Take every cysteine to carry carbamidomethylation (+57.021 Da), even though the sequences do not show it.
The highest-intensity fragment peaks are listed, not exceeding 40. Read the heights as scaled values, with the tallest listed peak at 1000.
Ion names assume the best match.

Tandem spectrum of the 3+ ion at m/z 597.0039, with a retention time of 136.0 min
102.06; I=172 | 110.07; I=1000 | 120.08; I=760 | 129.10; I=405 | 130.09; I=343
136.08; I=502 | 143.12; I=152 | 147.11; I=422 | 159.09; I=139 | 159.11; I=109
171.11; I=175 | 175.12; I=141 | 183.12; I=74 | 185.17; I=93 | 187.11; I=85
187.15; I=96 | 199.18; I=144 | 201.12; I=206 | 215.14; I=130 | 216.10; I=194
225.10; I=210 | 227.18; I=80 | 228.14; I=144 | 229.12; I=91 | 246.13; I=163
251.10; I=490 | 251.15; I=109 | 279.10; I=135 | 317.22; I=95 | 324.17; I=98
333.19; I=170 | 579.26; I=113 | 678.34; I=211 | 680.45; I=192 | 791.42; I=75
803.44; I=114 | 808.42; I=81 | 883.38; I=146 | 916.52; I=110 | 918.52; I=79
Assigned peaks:
147.11: y1 +K
317.22: y3 +GI
159.11: y3++
680.45: y6 +HLL
225.10: b2 +HS
324.17: b3 +V
883.38: b8
129.10: y1-H2O
130.09: y1-NH3
102.06: E immonium
110.07: H immonium
Rank 1: HSVLSEDDLIHLLGIK
Reliability: 0.90
Modified residues: none
Molecular formula: C80H133N21O25
Theoretical neutral mass: 1787.9781 Da
Error: +6.5 ppm
Share of listed intensity explained: 39%
Taxon: Candida albicans

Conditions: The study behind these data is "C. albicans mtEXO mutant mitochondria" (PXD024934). Taxon: Candida albicans. Conditions of this sample: material: isolated mitochondria; extract: FASP trypsin digest. The digesting enzyme was trypsin. Instrument: LTQ Orbitrap Elite, HCD.